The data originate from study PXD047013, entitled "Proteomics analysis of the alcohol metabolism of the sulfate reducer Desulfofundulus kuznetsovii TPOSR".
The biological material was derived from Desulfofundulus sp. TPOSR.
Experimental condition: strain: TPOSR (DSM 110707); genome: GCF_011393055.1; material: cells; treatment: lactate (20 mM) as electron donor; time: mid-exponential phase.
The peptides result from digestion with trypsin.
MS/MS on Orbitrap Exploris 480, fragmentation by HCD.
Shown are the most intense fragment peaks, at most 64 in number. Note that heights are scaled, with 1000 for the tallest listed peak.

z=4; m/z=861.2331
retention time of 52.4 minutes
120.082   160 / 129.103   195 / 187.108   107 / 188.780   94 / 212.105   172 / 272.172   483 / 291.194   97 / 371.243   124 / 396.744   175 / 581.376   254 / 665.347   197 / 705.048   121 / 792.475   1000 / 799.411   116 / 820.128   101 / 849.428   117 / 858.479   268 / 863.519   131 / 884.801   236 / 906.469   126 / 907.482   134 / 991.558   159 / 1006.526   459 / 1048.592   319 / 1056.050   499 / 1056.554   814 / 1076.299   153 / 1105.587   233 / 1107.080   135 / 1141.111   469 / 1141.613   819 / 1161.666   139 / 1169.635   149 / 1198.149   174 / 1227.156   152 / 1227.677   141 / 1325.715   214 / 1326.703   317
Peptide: RRPVPIPGSEFVM[+15.9949]DVDTVVVAIGQAPNPLVPR
Estimated confidence: 90%
Mods: oxidation on M13 | Formula: C154H253N43O44S | Theoretical neutral mass: 3440.8602 Da | Mass error: +12.5 ppm | Bonds covered: 13 of 31 | Measured neutral mass: 3440.903 Da | Order not fixed by the main ion series: R1-D14, V15-D16, T17-V18, P26-N27, P28-L29, P31-R32
Fragment assignments:
- Imm-F, 120.082
- PN internal, 212.105
- y2, 272.172
- y5(2+), 291.194
- y3, 371.243
- y7(2+), 396.744
- y5, 581.376
- y7, 792.475
- b14(2+), 799.411
- y8, 863.519
- b16(2+), 906.469
- y9, 991.558
- b18(2+), 1006.526
- y10, 1048.592
- b19(2+), 1056.050
- b19(2+) iso1, 1056.554
- b20(2+), 1105.587
- b21(2+), 1141.111
- b21(2+) iso1, 1141.613
- y11, 1161.666
- b25(2+), 1325.715